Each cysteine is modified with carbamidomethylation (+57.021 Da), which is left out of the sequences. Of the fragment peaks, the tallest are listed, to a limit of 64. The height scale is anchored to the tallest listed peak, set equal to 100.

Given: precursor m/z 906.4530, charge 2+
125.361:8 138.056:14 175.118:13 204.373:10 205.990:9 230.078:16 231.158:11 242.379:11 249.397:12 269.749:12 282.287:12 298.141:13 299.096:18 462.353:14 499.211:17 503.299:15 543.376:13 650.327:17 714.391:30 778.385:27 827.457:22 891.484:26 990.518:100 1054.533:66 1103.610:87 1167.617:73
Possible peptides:
  DNSQSILYLQM(+15.99)NTLR (confident, 99%)
Modifications: oxidation on M11
Formula: C76H126N22O27S
Monoisotopic mass: 1810.8883 Da
Precursor mass error: +1.7 ppm
Matched intensity: 45%
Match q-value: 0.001
Observed mass: 1810.891 Da
Peaks accounted for: 175.118 (y1+), 503.299 (y4+), 650.327 (y5+), 778.385 (y6+), 891.484 (y7+), 1054.533 (y8+), 1167.617 (y9+), 230.078 (b2+), 714.391 (y6-CH4SO+), 299.096 (b3-H2O+)

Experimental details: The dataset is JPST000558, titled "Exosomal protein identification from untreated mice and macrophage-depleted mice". The analysed material came from Mus musculus. Recorded for this sample: material: plasma-derived exosomes; treatment: untreated. Proteins were cut into peptides with trypsin. Spectrometer: Q Exactive.